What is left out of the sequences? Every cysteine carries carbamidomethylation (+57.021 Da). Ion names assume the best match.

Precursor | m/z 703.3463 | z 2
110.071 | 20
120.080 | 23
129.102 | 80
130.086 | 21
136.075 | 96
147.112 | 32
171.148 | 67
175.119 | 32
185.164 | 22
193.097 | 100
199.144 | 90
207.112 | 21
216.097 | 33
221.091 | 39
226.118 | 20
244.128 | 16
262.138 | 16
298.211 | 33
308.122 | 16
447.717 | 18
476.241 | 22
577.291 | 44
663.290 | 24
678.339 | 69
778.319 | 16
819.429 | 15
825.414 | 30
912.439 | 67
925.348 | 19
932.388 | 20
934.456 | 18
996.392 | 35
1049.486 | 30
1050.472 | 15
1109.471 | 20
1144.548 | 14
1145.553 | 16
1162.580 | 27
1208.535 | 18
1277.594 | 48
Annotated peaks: 175.119 y1+ +R, 819.429 y7+, 934.456 y8+ +D, 1049.486 y9+ +D, 1162.580 y10+ +I, 1277.594 y11+ +D, 244.128 b2+ +KD, 1144.548 y10-H2O+, 1145.553 y10-NH3+, 226.118 b2-H2O+
Rank 1: KDIDDEN[Deamidated]LVSTR
How sure: fair

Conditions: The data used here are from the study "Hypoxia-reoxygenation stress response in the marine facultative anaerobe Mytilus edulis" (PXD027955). Sample organism: Mytilus edulis. Digestive gland mitochondria; Pro-Q Diamond phosphoprotein enrichment; short SDS-PAGE, in-gel reduction, alkylation, trypsin digestion, StageTip cleanup; nano-LC reversed phase ESI-MS/MS on Q Exactive Plus, label-free. Sample conditions: material: digestive gland mitochondria; extract: phosphoprotein enrichment; treatment: normoxic control. Protease for the digest: trypsin.